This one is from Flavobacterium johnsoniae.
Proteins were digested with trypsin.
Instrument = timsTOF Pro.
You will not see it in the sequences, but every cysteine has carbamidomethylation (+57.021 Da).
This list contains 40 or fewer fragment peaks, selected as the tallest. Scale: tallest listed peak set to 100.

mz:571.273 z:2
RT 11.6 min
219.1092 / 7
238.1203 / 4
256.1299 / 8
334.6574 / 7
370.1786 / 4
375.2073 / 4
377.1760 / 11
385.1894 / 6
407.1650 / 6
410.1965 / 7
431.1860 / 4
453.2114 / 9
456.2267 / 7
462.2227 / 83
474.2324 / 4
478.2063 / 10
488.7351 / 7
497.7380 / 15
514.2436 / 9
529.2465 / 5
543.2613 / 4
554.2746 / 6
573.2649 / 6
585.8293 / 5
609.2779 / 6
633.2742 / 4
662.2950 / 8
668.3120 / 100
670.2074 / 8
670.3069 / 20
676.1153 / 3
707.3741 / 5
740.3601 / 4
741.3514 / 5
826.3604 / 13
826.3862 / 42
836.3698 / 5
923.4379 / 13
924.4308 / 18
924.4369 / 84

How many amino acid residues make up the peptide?
A total of 11 residues.

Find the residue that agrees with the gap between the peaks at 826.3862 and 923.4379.
The residue matching the gap of 97.0517 is proline (P), residue mass 97.0528.

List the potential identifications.
* FAPSAPGHDSR (99%)

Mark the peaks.
219.1092 = b2; 238.1203 = int APS-H2O; 256.1299 = int APS; 334.6574 = y6 2+; 370.1786 = y7 2+; 377.1760 = y3; 385.1894 = b4-H2O; 407.1650 = int PGHD; 453.2114 = y9-H2O 2+; 456.2267 = b5-H2O; 462.2227 = y9 2+; 474.2324 = b5; 488.7351 = y10-H2O 2+; 497.7380 = y10 2+; 514.2436 = y4; 668.3120 = y6; 826.3862 = y8; 923.4379 = y9

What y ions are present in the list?
y3, y4, y6, y7, y8, y9 and y10.

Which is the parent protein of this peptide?
Cell envelope biogenesis protein OmpA (BKM63_04650, A0A1J7CPQ2), residues 100 to 110.